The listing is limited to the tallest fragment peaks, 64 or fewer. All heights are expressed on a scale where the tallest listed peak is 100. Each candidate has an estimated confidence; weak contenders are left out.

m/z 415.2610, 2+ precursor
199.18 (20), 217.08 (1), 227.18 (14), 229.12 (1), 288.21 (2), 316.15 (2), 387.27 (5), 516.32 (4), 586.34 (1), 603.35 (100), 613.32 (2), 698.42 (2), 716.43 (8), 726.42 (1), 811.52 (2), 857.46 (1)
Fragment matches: a2 at 199.18, b2 at 227.18, int(EV) at 229.12, int(SEV) at 316.15, y3 at 387.27, y4 at 516.32, y5 at 603.35, y6-H2O at 698.42, y6 at 716.43
Proposed peptide: LISEVIR (99%)
PTMs: none
Theoretical neutral mass: 828.5069 Da
Precursor error: +0.7 ppm
Intensity explained: 94%
Backbone bonds with an ion: 4 of 6
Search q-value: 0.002
Neutral mass: 828.507 Da
Order not shown by the fragments: V5-R7

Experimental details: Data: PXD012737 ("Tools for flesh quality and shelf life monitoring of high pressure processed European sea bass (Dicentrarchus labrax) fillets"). The sample was sourced from Dicentrarchus labrax. Recorded for this sample: run type: pooled QC. The peptides result from digestion with trypsin. Measured on TripleTOF 5600.